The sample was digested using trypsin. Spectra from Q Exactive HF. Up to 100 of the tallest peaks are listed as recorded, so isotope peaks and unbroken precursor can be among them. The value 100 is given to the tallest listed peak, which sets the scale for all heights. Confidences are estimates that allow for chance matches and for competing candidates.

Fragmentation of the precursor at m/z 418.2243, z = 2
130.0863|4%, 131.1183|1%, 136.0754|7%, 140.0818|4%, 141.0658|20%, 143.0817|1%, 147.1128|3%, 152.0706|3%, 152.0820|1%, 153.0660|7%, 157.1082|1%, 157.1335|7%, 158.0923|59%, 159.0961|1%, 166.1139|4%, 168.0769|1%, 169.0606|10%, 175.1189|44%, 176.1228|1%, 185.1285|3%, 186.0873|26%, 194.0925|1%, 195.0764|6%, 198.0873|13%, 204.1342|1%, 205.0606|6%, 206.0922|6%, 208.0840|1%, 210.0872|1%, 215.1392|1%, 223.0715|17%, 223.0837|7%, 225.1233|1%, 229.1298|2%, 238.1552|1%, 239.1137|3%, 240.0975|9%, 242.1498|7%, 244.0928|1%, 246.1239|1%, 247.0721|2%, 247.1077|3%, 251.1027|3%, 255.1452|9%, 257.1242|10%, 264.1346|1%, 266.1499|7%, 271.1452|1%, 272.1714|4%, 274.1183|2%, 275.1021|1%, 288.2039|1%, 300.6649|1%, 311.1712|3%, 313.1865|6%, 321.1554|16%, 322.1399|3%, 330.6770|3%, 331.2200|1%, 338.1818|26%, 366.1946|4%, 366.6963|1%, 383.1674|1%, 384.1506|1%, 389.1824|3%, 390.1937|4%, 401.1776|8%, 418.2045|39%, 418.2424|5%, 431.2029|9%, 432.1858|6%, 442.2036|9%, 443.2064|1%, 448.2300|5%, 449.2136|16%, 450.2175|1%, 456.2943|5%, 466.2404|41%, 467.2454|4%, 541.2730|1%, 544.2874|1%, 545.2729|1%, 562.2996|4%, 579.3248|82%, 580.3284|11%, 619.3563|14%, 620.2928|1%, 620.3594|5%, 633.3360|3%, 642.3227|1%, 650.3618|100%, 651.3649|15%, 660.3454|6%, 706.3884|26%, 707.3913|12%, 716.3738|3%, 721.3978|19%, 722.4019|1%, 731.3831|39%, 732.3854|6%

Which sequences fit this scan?
1. NAALQYR (prob. 0.99)

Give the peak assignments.
136.0754 [imm Y] | 143.0817 [internal-AA] | 157.1082 [y1-H2O] | 157.1335 [internal-AL-CO] | 158.0923 [a2] | 159.0961 [a2 13C] | 168.0769 [b2-H2O] | 169.0606 [b2-NH3] | 175.1189 [y1] | 176.1228 [y1 13C] | 185.1285 [internal-AL] | 186.0873 [b2] | 229.1298 [a3] | 239.1137 [b3-H2O] | 240.0975 [b3-NH3] | 242.1498 [internal-LQ] | 257.1242 [b3] | 313.1865 [internal-ALQ] | 321.1554 [y2-NH3] | 338.1818 [y2] | 448.2300 [y3-H2O] | 449.2136 [y3-NH3] | 450.2175 [y3-NH3 13C] | 466.2404 [y3] | 467.2454 [y3 13C] | 562.2996 [y4-NH3] | 579.3248 [y4] | 580.3284 [y4 13C] | 633.3360 [y5-NH3] | 650.3618 [y5] | 651.3649 [y5 13C] | 721.3978 [y6] | 722.4019 [y6 13C]

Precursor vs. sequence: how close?
Error -0.9 ppm vs. calculated m/z 418.2247.

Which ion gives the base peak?
m/z 650.3618 is due to y5, that is, the last 5 residues (ALQYR), charge 1+.

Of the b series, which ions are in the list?
b2 and b3.

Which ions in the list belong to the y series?
y1, y2, y3, y4, y5 and y6.